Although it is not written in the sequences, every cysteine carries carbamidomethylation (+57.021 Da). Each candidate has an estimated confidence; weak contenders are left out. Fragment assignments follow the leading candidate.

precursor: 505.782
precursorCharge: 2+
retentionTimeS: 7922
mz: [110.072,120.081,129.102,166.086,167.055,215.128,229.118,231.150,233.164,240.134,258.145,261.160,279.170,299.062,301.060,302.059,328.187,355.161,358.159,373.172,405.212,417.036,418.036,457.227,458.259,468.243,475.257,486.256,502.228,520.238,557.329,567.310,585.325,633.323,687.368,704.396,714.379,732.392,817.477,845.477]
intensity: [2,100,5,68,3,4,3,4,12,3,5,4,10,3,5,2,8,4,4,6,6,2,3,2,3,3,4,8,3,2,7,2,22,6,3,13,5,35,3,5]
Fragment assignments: 166.09 (y1+), 279.17 (y2+), 258.15 (b2+), 373.17 (b3+), 486.26 (b4+), 585.33 (b5+), 732.39 (b6+), 845.48 (b7+), 261.16 (y2-H2O+), 240.13 (b2-H2O+), 355.16 (b3-H2O+), 468.24 (b4-H2O+), 567.31 (b5-H2O+), 714.38 (b6-H2O+), 458.26 (a4+), 557.33 (a5+), 704.40 (a6+), 817.48 (a7+), 229.12 (internal DL), 328.19 (internal DLV), 358.16 (internal EDL), 457.23 (internal EDLV), 475.26 (internal DLVF), 120.08 (F immonium)
Putative peptide: KEDLVFIF
How sure: high
Elemental formula: C50H75N9O13
Backbone bonds with an ion: 6 of 7
Specificity: one end was not made by the enzyme

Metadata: Organism(s): Homo sapiens. Experimental condition: strain: U2OS; material: cells. Cleaved with trypsin. MS/MS acquired on Q Exactive.